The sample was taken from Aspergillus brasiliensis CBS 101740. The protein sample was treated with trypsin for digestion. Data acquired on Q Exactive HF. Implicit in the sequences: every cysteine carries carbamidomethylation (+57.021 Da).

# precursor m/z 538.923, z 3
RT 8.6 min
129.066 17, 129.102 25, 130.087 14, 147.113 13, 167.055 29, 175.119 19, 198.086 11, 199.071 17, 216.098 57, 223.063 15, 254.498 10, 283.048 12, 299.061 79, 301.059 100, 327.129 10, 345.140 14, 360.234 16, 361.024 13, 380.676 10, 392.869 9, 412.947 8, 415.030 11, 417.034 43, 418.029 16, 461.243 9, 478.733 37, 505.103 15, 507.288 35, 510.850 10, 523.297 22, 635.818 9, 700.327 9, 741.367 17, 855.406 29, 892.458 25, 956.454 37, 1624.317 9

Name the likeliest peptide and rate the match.
1. TNENTVTNAM(+15.99)YGKR (prob. 0.99)

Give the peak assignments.
m/z 216.098: b_2
m/z 478.733: y_8²⁺
m/z 956.454: y_8
m/z 855.406: y_7
m/z 892.458: y_8-CH4SO
m/z 523.297: y_4
m/z 175.119: y_1
m/z 741.367: y_6
m/z 199.071: b_2-NH3
m/z 360.234: y_3
m/z 345.140: b_3
m/z 198.086: b_2-H2O
m/z 327.129: b_3-H2O
m/z 700.327: y_12²⁺
m/z 635.818: y_11²⁺